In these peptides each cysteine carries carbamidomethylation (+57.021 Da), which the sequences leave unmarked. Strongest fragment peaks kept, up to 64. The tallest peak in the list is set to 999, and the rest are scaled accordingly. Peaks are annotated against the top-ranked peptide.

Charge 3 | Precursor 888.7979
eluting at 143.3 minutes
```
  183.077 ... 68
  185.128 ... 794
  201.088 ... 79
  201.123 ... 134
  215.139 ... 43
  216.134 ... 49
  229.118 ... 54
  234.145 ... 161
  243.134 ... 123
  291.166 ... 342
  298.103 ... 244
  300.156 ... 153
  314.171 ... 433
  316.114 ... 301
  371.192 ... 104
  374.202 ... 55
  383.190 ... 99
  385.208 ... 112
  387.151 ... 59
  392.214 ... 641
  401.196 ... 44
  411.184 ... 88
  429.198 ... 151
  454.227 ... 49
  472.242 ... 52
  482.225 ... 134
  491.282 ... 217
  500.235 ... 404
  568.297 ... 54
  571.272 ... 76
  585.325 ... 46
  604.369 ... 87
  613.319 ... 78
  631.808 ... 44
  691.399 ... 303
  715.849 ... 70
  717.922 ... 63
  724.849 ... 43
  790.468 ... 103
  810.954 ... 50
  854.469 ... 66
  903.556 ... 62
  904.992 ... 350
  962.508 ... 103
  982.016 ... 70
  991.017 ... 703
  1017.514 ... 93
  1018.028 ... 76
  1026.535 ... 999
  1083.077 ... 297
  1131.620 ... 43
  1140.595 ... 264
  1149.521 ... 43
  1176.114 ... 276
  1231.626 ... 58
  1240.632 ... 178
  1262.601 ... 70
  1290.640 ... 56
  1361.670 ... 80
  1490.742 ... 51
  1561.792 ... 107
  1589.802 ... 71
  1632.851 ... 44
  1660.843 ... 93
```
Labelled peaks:
* 234.145 = y2 +SK
* 291.166 = y3 +G
* 392.214 = y4 +T
* 491.282 = y5 +V
* 604.369 = y6 +L
* 691.399 = y7 +S
* 790.468 = y8 +V
* 903.556 = y9 +L
* 717.922 = y13(2+)
* 810.954 = y15(2+) +GE
* 854.469 = y16(2+) +S
* 904.992 = y17(2+) +T
* 962.508 = y18(2+) +D
* 991.017 = y19(2+) +G
* 1026.535 = y20(2+) +A
* 1083.077 = y21(2+) +I
* 1140.595 = y22(2+) +D
* 1176.114 = y23(2+) +A
* 1240.632 = y24(2+) +E
* 185.128 = b2 +AL
* 314.171 = b3 +E
* 385.208 = b4 +A
* 500.235 = b5 +D
* 613.319 = b6 +I
* 216.134 = y2-H2O
* 374.202 = y4-H2O
* 982.016 = y19-H2O(2+)
* 1018.028 = y20-NH3(2+)
* 1231.626 = y24-H2O(2+)
* 482.225 = b5-H2O
* 472.242 = a5
* 585.325 = a6
* 183.077 = internal-EA-H2O
* 201.088 = internal-EA
* 201.123 = internal-SL
* 215.139 = internal-LE-CO
* 229.118 = internal-DI
* 243.134 = internal-LE
* 298.103 = internal-EAD-H2O
* 300.156 = internal-ADI
* 316.114 = internal-EAD
* 371.192 = internal-ADIA
* 429.198 = internal-LEAD
Interpretation: ALEADIAGDTSGEFRDLLVSLVTGSK
Assignment confidence: high, 99%
Also possible: nothing close
Mods: none; Precursor mass error: +2.4 ppm; Backbone bonds with an ion: 19 of 25; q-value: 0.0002; Protein: Annexin (nex-1, G5EEA8); Protein positions: 133-158; Taxon: Caenorhabditis elegans; Observed mass: 2663.372 Da

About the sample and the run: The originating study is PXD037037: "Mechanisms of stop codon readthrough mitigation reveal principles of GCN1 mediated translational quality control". Species in the dataset: Caenorhabditis elegans and Homo sapiens. Digestion was done with trypsin. Spectra from Q Exactive HF, fragmentation method HCD.